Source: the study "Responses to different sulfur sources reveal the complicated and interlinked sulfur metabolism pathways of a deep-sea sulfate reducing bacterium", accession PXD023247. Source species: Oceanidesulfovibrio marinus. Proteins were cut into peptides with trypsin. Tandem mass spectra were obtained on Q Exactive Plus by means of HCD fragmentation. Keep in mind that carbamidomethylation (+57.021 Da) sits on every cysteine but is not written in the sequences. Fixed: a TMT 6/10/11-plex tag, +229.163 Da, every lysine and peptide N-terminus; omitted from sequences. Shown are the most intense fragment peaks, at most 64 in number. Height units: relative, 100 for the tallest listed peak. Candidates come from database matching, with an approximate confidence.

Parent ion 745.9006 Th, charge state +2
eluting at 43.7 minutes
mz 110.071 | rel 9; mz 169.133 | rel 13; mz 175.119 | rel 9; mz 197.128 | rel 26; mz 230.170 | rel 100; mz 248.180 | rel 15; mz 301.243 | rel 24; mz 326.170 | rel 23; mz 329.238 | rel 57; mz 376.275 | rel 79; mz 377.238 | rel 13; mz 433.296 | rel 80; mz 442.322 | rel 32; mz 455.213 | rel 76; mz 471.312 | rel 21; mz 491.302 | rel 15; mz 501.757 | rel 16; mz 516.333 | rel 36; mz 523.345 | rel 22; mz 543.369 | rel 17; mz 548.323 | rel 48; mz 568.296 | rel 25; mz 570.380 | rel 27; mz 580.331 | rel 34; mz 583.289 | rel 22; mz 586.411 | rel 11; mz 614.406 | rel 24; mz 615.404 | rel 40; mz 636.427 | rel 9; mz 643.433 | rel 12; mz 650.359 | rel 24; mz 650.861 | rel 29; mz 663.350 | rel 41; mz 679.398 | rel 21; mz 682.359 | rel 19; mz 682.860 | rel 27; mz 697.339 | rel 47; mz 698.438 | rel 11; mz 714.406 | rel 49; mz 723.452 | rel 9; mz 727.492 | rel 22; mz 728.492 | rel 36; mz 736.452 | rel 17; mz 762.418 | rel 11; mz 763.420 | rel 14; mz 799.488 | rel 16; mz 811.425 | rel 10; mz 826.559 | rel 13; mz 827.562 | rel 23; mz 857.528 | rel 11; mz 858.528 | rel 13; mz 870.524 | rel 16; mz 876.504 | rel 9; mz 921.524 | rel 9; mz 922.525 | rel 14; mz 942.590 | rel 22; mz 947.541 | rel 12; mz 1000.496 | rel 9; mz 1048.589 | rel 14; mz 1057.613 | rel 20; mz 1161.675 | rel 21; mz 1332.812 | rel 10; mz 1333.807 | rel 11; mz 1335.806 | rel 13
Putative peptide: unidentified